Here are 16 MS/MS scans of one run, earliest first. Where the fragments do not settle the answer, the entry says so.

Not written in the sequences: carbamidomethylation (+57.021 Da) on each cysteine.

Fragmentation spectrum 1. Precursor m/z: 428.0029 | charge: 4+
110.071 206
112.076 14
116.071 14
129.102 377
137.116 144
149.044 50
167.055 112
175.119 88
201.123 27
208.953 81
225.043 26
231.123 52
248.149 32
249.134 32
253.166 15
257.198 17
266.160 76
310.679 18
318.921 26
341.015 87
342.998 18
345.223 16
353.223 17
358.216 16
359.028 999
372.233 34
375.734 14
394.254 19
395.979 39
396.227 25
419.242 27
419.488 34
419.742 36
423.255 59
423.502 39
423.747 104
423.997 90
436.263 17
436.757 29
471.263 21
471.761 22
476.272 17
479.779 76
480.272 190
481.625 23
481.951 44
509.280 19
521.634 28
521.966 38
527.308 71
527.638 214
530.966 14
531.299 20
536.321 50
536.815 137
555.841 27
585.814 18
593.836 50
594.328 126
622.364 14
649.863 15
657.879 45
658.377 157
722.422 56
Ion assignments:
y1 +R 175.119
y3 +AV 345.223
y6++ +NKR 372.233
y7++ +Q[+0.9840] 436.757
y8++ +S 480.272
y9++ +I 536.815
y9+++ 358.216
y10++ +D 594.328
y11++ +K 658.377
y12++ +K 722.422
y12+++ 481.951
y13+++ +H 527.638
y13++++ 395.979
b2 +KH 266.160
b3 +K 394.254
b6++ +KDI 375.734
y8-H2O++ 471.263
y8-NH3++ 471.761
y10-NH3++ 585.814
y11-NH3++ 649.863
b2-H2O 248.149
b2-NH3 249.134
b4-NH3++ 253.166
b5-NH3++ 310.679
parent-H2O++++ 423.502
parent-NH3++++ 423.747
internal HKKD 509.280
immonium H 110.071
y13++++ 13C 396.227
parent-NH3++++ 13C 423.997
Suggested sequence: KHKKDISQ[+0.9840]NKRAVR
Certainty: 80%
Next best: KHKKDISQN[+0.9840]KRAVR (15%)
Same sequence; the site is what is uncertain.

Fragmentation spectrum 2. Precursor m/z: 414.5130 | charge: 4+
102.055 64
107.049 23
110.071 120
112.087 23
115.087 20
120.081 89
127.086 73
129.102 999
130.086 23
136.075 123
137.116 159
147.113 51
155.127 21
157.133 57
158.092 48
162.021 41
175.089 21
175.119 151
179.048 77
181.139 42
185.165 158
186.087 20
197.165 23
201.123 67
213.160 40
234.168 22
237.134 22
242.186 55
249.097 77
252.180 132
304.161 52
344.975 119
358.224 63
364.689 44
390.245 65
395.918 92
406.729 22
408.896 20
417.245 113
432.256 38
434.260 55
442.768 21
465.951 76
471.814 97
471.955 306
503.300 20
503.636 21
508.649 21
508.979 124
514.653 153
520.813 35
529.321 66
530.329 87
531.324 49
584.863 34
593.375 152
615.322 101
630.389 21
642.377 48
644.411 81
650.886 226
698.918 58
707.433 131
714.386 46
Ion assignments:
y1 +R 175.119
y2 +E 304.161
y3 +L 417.245
y4 +I 530.329
y7++ +RKK 471.814
y8++ +D 529.321
y9++ +K 593.375
y9+++ 395.918
y10++ +D 650.886
y10+++ 434.260
y11++ +L 707.433
y11+++ 471.955
y12+++ +K 514.653
b2 +LK 242.186
y1-NH3 158.092
y8-NH3++ 520.813
y9-NH3++ 584.863
y10-NH3++ 642.377
y11-NH3++ 698.918
immonium E 102.055
immonium R-NH3 112.087
Suggested sequence: LKLDKDRKKILER
Certainty: 99%
Next best: none
Backbone bonds with an ion: 10 of 12
Order taken from the database: R7-K9

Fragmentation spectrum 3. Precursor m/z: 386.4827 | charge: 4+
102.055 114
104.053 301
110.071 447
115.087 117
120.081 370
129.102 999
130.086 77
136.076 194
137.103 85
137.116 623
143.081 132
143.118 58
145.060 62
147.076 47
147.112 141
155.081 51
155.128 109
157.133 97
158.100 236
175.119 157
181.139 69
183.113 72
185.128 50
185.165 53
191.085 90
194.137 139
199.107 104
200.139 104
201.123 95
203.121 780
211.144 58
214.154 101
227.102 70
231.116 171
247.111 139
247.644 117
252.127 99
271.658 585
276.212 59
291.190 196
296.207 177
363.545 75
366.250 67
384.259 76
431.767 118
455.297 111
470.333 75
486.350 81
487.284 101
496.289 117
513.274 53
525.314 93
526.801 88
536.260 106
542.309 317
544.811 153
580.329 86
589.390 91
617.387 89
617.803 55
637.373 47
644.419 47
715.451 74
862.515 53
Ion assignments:
y1 +K 147.112
y5 644.419
y6 +A 715.451
y7 +F 862.515
y7++ 431.767
y8++ +E 496.289
y9++ +P 544.811
y9+++ 363.545
y10++ +A 580.329
b2 +AA 143.081
b4 +KL 384.259
b5 +A 455.297
y1-H2O 129.102
y1-NH3 130.086
y8-H2O++ 487.284
b4-H2O 366.250
a2 115.087
immonium E 102.055
immonium F 120.081
Suggested sequence: AAKLAPEFAKRNVK
Certainty: 99%
Next best: none
Backbone bonds with an ion: 8 of 13
Source protein: Peroxiredoxin-6 (PRDX6, P30041)
Order taken from the database: K3-L4, K10-V13

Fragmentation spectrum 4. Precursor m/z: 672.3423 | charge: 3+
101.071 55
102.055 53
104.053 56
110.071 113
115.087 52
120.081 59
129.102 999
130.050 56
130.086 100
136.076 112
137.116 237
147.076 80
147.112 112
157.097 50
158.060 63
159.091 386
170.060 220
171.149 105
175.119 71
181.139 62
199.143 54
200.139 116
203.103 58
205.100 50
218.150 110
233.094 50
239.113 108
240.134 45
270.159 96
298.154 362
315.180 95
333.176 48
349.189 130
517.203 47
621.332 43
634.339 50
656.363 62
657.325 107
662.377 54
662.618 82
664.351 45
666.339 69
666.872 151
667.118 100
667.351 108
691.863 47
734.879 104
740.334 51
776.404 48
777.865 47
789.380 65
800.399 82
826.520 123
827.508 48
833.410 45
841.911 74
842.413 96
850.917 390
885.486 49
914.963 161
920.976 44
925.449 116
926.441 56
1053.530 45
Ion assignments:
y1 +K 147.112
y2 +A 218.150
y3 +M 349.189
y6 +FED 740.334
y8 +GK 925.449
y9 +K 1053.530
y13++ 734.879
y14++ +M 800.399
y15++ +T 850.917
y16++ +K 914.963
b2 +WK 315.180
b13++ 776.404
y1-H2O 129.102
y1-NH3 130.086
y2-H2O 200.139
y15-H2O++ 841.911
y15-NH3++ 842.413
b2-NH3 298.154
b16-NH3++ 926.441
parent-H2O+++ 666.339
immonium E 102.055
immonium M 104.053
immonium F 120.081
immonium W 159.091
Suggested sequence: WKTMSAKEKGKFEDMAK
Certainty: 99%
Next best: none
Backbone bonds with an ion: 11 of 16
Order taken from the database: S5-E8, G10-K11, F12-E13

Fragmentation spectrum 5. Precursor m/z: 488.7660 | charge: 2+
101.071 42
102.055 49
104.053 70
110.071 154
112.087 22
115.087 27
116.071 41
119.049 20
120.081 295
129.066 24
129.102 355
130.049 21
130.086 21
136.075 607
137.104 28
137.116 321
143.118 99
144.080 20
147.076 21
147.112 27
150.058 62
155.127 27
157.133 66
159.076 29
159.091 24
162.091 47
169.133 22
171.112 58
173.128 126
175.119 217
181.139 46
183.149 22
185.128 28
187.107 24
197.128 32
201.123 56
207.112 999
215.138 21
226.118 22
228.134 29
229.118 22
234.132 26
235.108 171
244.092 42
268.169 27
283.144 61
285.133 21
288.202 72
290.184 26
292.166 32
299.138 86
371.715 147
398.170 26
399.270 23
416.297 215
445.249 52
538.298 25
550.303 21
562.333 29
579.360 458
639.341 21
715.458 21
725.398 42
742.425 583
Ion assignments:
y1 +R 175.119
y2 +L 288.202
y3 +K 416.297
y4 +Y 579.360
y4++ 290.184
y5 +Y 742.425
y5++ 371.715
y6++ +F 445.249
b2 +SF 235.108
b3 +Y 398.170
y3-NH3 399.270
y4-NH3 562.333
y5-NH3 725.398
a2 207.112
internal YK 292.166
immonium R-NH3 112.087
immonium F 120.081
immonium Y 136.075
Suggested sequence: SFYYKLR
Certainty: 99%
Next best: none
Backbone bonds with an ion: 6 of 6
Source protein: Fatty acid synthase (FASN, P49327)
Order taken from the database: none

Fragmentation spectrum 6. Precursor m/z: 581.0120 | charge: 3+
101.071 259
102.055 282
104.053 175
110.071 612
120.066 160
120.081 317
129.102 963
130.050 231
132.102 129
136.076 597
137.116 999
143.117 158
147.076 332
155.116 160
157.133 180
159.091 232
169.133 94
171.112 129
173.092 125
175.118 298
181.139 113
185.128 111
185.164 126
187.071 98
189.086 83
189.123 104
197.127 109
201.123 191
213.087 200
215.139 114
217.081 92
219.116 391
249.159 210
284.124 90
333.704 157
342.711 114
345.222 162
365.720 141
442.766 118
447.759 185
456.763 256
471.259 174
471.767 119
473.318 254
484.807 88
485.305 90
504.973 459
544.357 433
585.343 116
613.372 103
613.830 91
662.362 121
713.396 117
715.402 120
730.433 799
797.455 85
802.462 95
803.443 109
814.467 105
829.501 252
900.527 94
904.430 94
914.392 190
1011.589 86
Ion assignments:
y1 +R 175.118
y3 +GI 345.222
y4 +K 473.318
y5 +A 544.357
y6 +W 730.433
y6++ 365.720
y7 +V 829.501
y8 +A 900.527
y13+++ 504.973
y14++ +D 814.467
b6 713.396
b8++ +KA 456.763
b9 +V 1011.589
b8-H2O++ 447.759
a2 201.123
immonium W 159.091
Suggested sequence: IDTRLNKAVWAKGIR
Certainty: 98%
Next best: none
Backbone bonds with an ion: 10 of 14
Source protein: Large ribosomal subunit protein eL31 (RPL31, P62899)
Order taken from the database: T3-N6, G13-I14

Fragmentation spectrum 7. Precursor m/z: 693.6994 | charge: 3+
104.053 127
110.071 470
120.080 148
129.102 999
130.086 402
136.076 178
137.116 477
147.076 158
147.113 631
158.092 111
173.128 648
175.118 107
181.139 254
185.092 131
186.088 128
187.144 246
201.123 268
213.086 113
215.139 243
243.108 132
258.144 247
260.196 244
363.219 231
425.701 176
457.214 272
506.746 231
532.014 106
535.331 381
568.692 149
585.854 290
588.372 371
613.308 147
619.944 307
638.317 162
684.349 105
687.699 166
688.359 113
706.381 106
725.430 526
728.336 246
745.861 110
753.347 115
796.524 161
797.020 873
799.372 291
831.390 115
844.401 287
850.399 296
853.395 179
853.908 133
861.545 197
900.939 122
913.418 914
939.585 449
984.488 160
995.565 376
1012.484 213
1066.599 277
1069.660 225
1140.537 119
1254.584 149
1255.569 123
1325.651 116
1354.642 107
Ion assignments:
y1 +K 147.113
y2 +L 260.196
y3++ +I 187.144
y6 +GGT 588.372
y7 +H 725.430
y7++ 363.219
y10 +GNV 995.565
y11 +A 1066.599
b3++ +IMR 201.123
b5 +PD 613.308
b6 +D 728.336
b7 +A 799.372
b8 +N 913.418
b8++ 457.214
b9 +V 1012.484
b9++ 506.746
b11 +AG 1140.537
b12 +N 1254.584
b14++ +VH 745.861
b17++ +GGT 853.395
y1-H2O 129.102
y1-NH3 130.086
b17-H2O++ 844.401
b18-H2O++ 900.939
a9 984.488
parent-NH3+++ 687.699
internal AN-CO 158.092
internal PD-CO 185.092
internal AN 186.088
internal PD 213.086
internal TI 215.139
internal AGN 243.108
immonium M 104.053
immonium H 110.071
Suggested sequence: IMRPDDANVAGNVHGGTILK selected as M+1
Certainty: 90%
Next best: none
Backbone bonds with an ion: 14 of 19
Source protein: Cytosolic acyl coenzyme A thioester hydrolase (ACOT7, O00154)
Order taken from the database: I1-R3, P4-D5, G15-T17

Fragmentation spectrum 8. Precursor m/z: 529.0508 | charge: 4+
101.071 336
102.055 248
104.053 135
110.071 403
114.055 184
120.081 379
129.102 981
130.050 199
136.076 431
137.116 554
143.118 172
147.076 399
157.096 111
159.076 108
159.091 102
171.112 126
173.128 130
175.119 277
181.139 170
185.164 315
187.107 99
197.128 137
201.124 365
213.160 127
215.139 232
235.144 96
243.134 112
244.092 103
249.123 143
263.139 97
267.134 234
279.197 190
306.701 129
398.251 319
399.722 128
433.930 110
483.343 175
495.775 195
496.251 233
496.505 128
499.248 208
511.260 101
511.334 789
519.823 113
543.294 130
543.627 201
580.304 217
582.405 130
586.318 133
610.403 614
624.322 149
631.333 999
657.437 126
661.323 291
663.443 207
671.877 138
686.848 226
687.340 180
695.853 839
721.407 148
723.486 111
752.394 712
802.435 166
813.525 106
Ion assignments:
y1 +R 175.119
y9++ 495.775
y12++ +GVD 631.333
y13++ +E 695.853
y14++ +L 752.394
b4 398.251
b5 +I 511.334
b6 +V 610.403
b7 +L 723.486
y13-H2O++ 686.848
y13-NH3++ 687.340
a5 483.343
a6 582.405
immonium Q 101.071
immonium E 102.055
Suggested sequence: RGALIVLEGVDRAGKSTQSR
Certainty: 90%
Next best: none
Backbone bonds with an ion: 7 of 19
Source protein: Thymidylate kinase (DTYMK, P23919)
Order taken from the database: R1-L4, G9-D11, R12-S19

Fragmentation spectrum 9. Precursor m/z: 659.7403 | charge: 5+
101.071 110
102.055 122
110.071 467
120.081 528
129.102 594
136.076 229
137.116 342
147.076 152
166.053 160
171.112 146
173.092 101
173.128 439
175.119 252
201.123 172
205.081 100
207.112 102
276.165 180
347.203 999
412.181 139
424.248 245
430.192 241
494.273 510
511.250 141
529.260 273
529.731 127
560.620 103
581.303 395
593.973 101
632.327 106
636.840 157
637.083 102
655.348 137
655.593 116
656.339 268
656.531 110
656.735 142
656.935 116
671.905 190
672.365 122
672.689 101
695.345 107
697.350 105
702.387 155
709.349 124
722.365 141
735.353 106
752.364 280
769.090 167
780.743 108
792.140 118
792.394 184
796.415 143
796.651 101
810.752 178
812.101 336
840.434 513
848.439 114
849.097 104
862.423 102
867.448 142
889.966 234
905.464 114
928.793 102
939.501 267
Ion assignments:
y1 +R 175.119
y2 +T 276.165
y3 +A 347.203
y4 +F 494.273
y5 +S 581.303
y6 +N 695.345
y7 +G 752.364
y13++ 709.349
b2 +IG 171.112
b15++ 840.434
b15+++ 560.620
b16++ +V 889.966
b17++ +V 939.501
b23+++ 848.439
b24+++ +G 867.448
b25+++ +N 905.464
parent-NH3^5 656.339
internal AT 173.092
internal KDAN[+0.9840] 430.192
immonium E 102.055
immonium H 110.071
immonium F 120.081
Suggested sequence: IGVITNRERHPGSFDVVHVKDAN[+0.9840]GNSFATR
Certainty: 90%
Next best: none
Backbone bonds with an ion: 11 of 29
Source protein: Small ribosomal subunit protein eS4, X isoform (RPS4X, P62701)
Order taken from the database: I1-G2, V3-D15, H18-N23

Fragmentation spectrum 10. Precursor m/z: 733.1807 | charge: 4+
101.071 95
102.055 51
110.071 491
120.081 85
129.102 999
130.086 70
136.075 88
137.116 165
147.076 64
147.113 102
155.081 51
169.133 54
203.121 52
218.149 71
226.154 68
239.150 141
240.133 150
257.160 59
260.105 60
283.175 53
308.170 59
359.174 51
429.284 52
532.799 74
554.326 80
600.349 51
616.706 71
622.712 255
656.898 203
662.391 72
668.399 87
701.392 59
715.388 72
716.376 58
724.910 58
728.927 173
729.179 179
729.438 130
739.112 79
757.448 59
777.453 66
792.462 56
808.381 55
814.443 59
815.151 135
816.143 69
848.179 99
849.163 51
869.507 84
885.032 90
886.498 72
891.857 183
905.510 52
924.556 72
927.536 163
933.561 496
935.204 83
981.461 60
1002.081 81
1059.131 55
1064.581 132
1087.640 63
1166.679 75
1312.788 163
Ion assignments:
y1 +K 147.113
y2 +A 218.149
y7++ 429.284
y9 +TE 1087.640
y11 +PK 1312.788
y11++ 656.898
y14++ +ATV 792.462
y16++ +GK 885.032
y17++ +P 933.561
y17+++ 622.712
y18++ +H 1002.081
y18+++ 668.399
y20+++ +VL 739.112
y21+++ +D 777.453
y22+++ +I 815.151
y23+++ +V 848.179
y24+++ +M 891.857
b2 +KQ 257.160
b5 +MVI 600.349
b6 +D 715.388
b7 +V 814.443
b8 +L 927.536
b9 +H 1064.581
b9++ 532.799
y1-H2O 129.102
y1-NH3 130.086
y17-H2O++ 924.556
b2-H2O 239.150
b2-NH3 240.133
b2-H2O++ 120.081
parent-NH3++++ 728.927
internal PG 155.081
internal PK 226.154
internal QM 260.105
internal PGK 283.175
internal QMV 359.174
internal PGKATV 554.326
immonium Q 101.071
immonium E 102.055
immonium H 110.071
parent-NH3++++ 13C 729.179
Suggested sequence: KQMVIDVLHPGKATVPKTEIREKLAK
Certainty: 99%
Next best: none
Backbone bonds with an ion: 15 of 25
Source protein: Small ribosomal subunit protein eS24 (RPS24, P62847)
Order taken from the database: K1-Q2, G11-K12, A13-V15, P16-K17, T18-E19, I20-L24

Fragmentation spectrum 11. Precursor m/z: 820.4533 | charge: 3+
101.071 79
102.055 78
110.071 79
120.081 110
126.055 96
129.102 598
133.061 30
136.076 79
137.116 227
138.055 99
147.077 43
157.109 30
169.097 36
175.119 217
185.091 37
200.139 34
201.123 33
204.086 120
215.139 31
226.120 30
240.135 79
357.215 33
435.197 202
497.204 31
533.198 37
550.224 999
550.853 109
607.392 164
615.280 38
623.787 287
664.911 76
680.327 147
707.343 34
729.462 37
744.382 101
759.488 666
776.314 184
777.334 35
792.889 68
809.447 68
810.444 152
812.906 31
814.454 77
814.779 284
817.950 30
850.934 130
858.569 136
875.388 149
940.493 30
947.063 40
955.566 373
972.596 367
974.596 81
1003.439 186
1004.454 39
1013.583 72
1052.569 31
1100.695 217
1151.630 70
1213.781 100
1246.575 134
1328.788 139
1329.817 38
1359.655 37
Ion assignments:
y1 +R 175.119
y6 759.488
y7 +V 858.569
y8 +N 972.596
y9 +K 1100.695
y9++ 550.853
y10 +I 1213.781
y10++ 607.392
y11 +D 1328.788
y11++ 664.911
y16++ 955.566
b3 +RYD 435.197
b4 +D 550.224
b6 +PE 776.314
b7 +V 875.388
b8 +Q 1003.439
b10 +KD 1246.575
b10++ 623.787
b11 +I 1359.655
b11++ 680.327
b12++ +K 744.382
b14++ +NV 850.934
y1-H2O 157.109
y16-NH3++ 947.063
b4-NH3 533.198
b10-NH3++ 615.280
b13-NH3++ 792.889
parent-H2O+++ 814.454
parent-NH3+++ 814.779
internal KDI 357.215
immonium Q 101.071
immonium E 102.055
immonium F 120.081
immonium Y 136.076
Suggested sequence: RYDDPEVQKDIKNVPFKIVR
Certainty: 99%
Next best: none
Backbone bonds with an ion: 12 of 19
Source protein: Stress-70 protein, mitochondrial (HSPA9, P38646)
Order taken from the database: R1-D3, P5-E6, P15-V19

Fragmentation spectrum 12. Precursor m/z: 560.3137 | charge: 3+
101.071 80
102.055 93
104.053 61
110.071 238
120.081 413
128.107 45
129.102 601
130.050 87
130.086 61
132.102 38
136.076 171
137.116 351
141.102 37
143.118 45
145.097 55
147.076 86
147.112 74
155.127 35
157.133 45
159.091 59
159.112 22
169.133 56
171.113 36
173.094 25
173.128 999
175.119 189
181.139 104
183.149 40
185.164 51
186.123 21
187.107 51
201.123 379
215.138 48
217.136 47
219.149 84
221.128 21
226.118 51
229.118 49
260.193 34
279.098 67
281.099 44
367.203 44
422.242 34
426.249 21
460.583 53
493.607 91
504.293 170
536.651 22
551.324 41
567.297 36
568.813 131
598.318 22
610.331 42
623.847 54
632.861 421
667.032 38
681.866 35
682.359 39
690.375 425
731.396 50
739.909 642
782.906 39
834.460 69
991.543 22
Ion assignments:
y1 +R 175.119
y6++ 426.249
y8++ +GV 504.293
y9++ +E 568.813
y10++ +K 632.861
y11++ +D 690.375
y11+++ 460.583
y12++ +V 739.909
y12+++ 493.607
b2 +SI 201.123
y6-NH3 834.460
y11-NH3++ 681.866
y12-NH3++ 731.396
a2 173.128
immonium E 102.055
immonium F 120.081
immonium Y 136.076
Suggested sequence: SIVDKEGVPRFYIR
Certainty: 99%
Next best: none
Backbone bonds with an ion: 7 of 13
Order taken from the database: S1-I2, G7-V8, P9-I13

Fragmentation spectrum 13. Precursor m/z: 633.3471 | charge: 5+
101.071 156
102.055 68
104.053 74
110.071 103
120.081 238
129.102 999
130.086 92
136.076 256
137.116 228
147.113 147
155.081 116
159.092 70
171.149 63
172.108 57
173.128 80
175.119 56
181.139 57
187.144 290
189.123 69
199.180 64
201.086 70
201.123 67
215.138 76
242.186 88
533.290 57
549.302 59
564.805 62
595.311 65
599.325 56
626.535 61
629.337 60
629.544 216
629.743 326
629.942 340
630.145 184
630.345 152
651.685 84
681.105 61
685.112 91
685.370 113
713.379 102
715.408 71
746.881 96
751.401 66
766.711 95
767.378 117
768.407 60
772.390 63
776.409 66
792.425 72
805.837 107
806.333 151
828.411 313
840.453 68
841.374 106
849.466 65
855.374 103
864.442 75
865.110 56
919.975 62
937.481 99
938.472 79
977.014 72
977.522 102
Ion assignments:
y1 +K 147.113
y6 751.401
y7 +W 937.481
y8++ +K 533.290
y12++ 776.409
y13++ +K 840.453
y16++ +SSV 977.014
y16+++ 651.685
y1-H2O 129.102
y1-NH3 130.086
y2-H2O 242.186
a1 101.071
a2 172.108
parent-H2O^5 629.544
parent-NH3^5 629.743
immonium E 102.055
immonium Y 136.076
immonium W 159.092
parent-NH3^5 13C 629.942
parent-NH3^5 13C2 630.145
parent-NH3^5 13C3 630.345
y16++ 13C 977.522
Suggested sequence: QALLKQGQDNLSSVKETQKKWAEQYLK selected as M+1
Certainty: 85%
Next best: none
Backbone bonds with an ion: 7 of 26
Source protein: Endoplasmic reticulum resident protein 29 (ERP29, P30040)
Order taken from the database: Q1-L11, S12-V14, E16-K19, A22-L26

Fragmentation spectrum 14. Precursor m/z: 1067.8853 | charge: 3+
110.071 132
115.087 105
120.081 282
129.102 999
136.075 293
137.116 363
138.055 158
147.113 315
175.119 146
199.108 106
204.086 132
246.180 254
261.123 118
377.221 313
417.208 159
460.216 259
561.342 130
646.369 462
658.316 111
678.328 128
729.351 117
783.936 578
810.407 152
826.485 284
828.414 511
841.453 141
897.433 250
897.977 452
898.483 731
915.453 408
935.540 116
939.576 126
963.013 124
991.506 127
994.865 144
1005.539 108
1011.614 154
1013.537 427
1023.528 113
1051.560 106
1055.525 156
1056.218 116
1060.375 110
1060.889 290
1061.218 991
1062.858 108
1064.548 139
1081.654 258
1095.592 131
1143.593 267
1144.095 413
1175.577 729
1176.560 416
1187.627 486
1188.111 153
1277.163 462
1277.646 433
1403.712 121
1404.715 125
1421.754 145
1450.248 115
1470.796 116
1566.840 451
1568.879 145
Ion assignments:
y1 +K 147.113
y2 +V 246.180
y3 +M 377.221
y5 +AI 561.342
y7 +HK 826.485
y8 +L 939.576
y10 +AA 1081.654
y15++ 783.936
y19++ 1013.537
y21++ +PY 1143.593
b5 417.208
b8 +PGS 658.316
b9 +A 729.351
b10 +V 828.414
b11 +S 915.453
b13 +PY 1175.577
y1-H2O 129.102
b10-H2O 810.407
b11-H2O 897.433
b15-H2O++ 678.328
b29-H2O++ 1403.712
internal PTFN 460.216
immonium H 110.071
immonium F 120.081
immonium Y 136.075
y21++ 13C 1144.095
Suggested sequence: SSKGGPGSAVSPYPTFNPSSDVAALHKAIMVK selected as M+1
Certainty: 80%
Next best: SSKGGPGSAVSPYPTFN[+0.9840]PSSDVAALHKAIMVK (10%)
Deamidation and a 13C precursor both add about 1 Da.
Source protein: Annexin A1 (ANXA1, P04083)

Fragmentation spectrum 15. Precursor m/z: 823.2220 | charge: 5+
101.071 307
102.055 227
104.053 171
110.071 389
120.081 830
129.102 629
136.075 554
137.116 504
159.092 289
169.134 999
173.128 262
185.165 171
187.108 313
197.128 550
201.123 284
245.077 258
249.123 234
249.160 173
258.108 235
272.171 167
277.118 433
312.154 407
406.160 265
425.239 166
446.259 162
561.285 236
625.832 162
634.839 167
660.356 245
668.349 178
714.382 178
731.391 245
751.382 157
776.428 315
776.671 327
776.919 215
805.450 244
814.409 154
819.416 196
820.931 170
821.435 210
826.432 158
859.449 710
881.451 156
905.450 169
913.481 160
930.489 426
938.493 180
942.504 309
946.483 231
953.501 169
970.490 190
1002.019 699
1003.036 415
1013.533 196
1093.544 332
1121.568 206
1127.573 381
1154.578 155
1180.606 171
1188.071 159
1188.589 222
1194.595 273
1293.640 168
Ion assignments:
y4 446.259
y5 +D 561.285
y6 +V 660.356
y7 +A 731.391
y9 +GA 859.449
y10 +A 930.489
y11 +Y 1093.544
y12 +T 1194.595
y16++ 820.931
y18++ +QH 953.501
y19++ +P 1002.019
y19+++ 668.349
y22++ +DEQ 1188.071
b2 +PV 197.128
b3 +D 312.154
b4 +L 425.239
b7 +SKW 826.432
b8 +S 913.481
b9 +G 970.490
b15++ 819.416
b31+++ 1127.573
y1-H2O 129.102
y2-NH3 187.108
y21-H2O++ 1121.568
y24-NH3++ 1293.640
b12-NH3++ 625.832
a2 169.134
a9 942.504
internal LS-CO 173.128
internal LS 201.123
internal DE 245.077
internal QE 258.108
immonium Q 101.071
immonium E 102.055
immonium H 110.071
immonium Y 136.075
immonium W 159.092
y16++ 13C 821.435
Suggested sequence: PVDLSKWSGPLSLQEVDEQPQHPLHVTYAGAAVDELGK selected as M+1
Certainty: 90%
Next best: none
Backbone bonds with an ion: 19 of 37
Source protein: Phosphatidylethanolamine-binding protein 1 (PEBP1, P30086)
Order taken from the database: P1-V2, S5-W7, P10-E15, D17-Q19, Q21-H22, P23-V26, G30-A31, E35-K38

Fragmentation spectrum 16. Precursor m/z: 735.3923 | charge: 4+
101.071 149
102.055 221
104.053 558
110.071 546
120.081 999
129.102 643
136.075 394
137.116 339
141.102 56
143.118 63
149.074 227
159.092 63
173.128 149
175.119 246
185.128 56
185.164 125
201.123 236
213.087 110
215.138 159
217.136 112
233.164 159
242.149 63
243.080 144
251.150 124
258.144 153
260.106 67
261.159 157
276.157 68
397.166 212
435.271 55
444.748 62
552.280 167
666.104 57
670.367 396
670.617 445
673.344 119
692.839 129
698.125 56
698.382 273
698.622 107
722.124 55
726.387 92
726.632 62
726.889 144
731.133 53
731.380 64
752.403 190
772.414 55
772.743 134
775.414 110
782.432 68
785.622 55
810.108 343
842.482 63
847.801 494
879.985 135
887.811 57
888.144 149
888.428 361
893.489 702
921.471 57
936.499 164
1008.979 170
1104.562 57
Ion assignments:
y1 +R 175.119
y11++ 752.403
y14++ +AAI 879.985
y19+++ 772.414
y20+++ +I 810.108
y21+++ +L 847.801
y22+++ +H 893.489
y22++++ 670.367
b2 +MQ 260.106
b3 +H 397.166
b2-NH3 243.080
internal IA 185.128
internal LF-CO 233.164
internal LQ 242.149
internal HL 251.150
internal LF 261.159
internal HLIA 435.271
immonium Q 101.071
immonium E 102.055
immonium M 104.053
immonium H 110.071
immonium F 120.081
immonium Y 136.075
y22++++ 13C 670.617
y19+++ 13C 772.743
Suggested sequence: MQHLIAREAEAAIYHLQLFEELRR selected as M+1
Certainty: 90%
Next best: none
Backbone bonds with an ion: 7 of 23
Source protein: Pyruvate kinase PKM (PKM, P14618)
Order taken from the database: M1-Q2, A6-E10, A11-I13, Y14-R23

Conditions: The material is from Homo sapiens. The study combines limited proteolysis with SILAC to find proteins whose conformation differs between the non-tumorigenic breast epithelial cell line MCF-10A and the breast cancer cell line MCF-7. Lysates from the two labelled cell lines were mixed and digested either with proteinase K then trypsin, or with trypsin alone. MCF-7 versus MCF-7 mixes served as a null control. Proteins were subjected to digestion with trypsin. Spectra were acquired by HCD fragmentation.